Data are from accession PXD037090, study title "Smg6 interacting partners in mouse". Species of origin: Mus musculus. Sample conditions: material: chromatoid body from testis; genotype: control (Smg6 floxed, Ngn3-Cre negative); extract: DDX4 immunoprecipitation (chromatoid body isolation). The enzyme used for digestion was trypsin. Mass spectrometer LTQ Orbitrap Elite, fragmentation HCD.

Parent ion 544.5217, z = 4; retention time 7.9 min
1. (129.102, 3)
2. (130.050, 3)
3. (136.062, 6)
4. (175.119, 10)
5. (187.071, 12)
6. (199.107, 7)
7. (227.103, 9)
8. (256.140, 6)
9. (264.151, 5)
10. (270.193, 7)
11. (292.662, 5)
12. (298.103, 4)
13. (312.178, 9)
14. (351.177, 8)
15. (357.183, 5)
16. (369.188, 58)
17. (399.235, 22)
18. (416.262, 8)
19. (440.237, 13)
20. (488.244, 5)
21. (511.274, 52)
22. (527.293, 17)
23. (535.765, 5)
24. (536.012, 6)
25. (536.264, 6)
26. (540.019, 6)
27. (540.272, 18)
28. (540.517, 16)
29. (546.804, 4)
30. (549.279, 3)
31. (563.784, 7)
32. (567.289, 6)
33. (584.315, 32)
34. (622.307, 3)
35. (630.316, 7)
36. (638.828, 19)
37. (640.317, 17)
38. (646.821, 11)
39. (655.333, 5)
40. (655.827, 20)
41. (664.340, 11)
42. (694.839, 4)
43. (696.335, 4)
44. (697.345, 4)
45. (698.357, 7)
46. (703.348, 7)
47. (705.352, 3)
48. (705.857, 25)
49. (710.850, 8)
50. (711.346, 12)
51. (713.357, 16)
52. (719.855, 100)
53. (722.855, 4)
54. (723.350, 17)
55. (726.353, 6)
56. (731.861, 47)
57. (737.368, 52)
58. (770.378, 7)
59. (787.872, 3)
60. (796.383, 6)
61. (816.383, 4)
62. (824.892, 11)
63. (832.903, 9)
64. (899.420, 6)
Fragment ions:
- 175.119: y_1
- 187.071: internal-GE
- 199.107: internal-PE-CO
- 227.103: internal-PE
- 256.140: y_4(2+)
- 264.151: b_4(2+)
- 270.193: b_2
- 292.662: b_5(2+)
- 312.178: y_2
- 357.183: b_6(2+)
- 369.188: y_6(2+)
- 399.235: b_3
- 440.237: y_3
- 488.244: y_13(3+)
- 511.274: y_4
- 527.293: b_4
- 540.019: precursor-H2O(4+)
- 563.784: b_10(2+)
- 567.289: b_5-NH3
- 584.315: b_5
- 622.307: y_5-H2O
- 630.316: y_11-NH3(2+)
- 638.828: y_11(2+)
- 640.317: y_5
- 646.821: b_12-H2O(2+)
- 655.827: b_12(2+)
- 694.839: y_12-NH3(2+)
- 696.335: b_6-NH3
- 703.348: y_12(2+)
- 710.850: b_13-H2O(2+)
- 711.346: b_13-NH3(2+)
- 713.357: b_6
- 719.855: b_13(2+)
- 722.855: y_13-H2O(2+)
- 723.350: y_13-NH3(2+)
- 731.861: y_13(2+)
- 737.368: y_6
- 770.378: b_7
- 787.872: y_14-NH3(2+)
- 796.383: y_14(2+)
- 816.383: y_15-NH3(2+)
- 824.892: y_15(2+)
- 832.903: b_15(2+)
- 899.420: b_8
Top candidate: RLEQGEGEARPSQPEAQHR, near certain, 99%
Chemical formula: C88H143N33O32
Theoretical neutral mass: 2174.0577 Da
Intensity explained: 82%
Species: Mus musculus
Precursor neutral mass: 2174.058 Da
Residues the ladder does not order: R1-L2, A9-R10, P11-S12